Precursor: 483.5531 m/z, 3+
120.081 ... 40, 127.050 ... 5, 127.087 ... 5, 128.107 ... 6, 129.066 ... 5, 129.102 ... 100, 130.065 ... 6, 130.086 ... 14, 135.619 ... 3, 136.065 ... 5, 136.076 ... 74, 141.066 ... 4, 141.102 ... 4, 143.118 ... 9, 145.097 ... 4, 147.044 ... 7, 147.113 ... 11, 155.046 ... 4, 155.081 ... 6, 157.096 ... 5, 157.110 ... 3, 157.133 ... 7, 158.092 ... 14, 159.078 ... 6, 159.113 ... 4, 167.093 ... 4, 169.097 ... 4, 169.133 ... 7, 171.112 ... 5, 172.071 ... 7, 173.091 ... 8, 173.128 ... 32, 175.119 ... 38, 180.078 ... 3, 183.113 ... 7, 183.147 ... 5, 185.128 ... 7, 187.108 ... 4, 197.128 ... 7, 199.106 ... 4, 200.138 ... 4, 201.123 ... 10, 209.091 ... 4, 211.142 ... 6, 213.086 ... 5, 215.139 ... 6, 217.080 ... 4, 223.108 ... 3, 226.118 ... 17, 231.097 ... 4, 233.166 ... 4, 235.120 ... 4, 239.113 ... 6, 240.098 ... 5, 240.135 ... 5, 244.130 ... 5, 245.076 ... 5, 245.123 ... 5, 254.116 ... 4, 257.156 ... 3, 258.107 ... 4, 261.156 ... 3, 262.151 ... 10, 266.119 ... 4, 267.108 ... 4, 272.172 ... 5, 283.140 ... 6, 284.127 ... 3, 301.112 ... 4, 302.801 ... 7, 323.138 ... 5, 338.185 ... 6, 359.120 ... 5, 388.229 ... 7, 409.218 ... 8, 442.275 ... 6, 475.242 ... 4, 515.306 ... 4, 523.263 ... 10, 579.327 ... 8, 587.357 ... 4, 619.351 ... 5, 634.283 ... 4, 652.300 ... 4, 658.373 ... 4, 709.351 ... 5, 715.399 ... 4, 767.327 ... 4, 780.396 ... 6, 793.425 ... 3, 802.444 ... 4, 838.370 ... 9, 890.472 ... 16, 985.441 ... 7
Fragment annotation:
* 175.119 = y1 +R
* 262.151 = y2 +S
* 409.218 = y3 +F
* 523.263 = y4 +N
* 652.300 = y5 +E
* 767.327 = y6 +D
* 838.370 = y7 +A
* 985.441 = y8 +F
* 157.110 = y1-H2O
* 158.092 = y1-NH3
* 245.123 = y2-NH3
* 359.120 = internal-DEN
* 120.081 = imm. F
* 136.076 = imm. Y
Peptide matches:
  YGDKFADENFSR, almost certain, 99%
Formula: C64H89N17O22; Backbone bonds with an ion: 8 of 11; Cleavage: one end was not made by the enzyme; Order not fixed by the main ion series: Y1-K4

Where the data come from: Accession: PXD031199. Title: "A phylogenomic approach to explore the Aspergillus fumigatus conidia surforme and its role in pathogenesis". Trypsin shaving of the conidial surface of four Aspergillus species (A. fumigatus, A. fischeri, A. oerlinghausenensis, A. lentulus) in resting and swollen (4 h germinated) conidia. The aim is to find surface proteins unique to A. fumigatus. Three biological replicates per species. Sample conditions: material: conidial surface peptides (trypsin shaving); medium: potato dextrose agar. For digestion, trypsin was used. Data acquired on Q Exactive HF.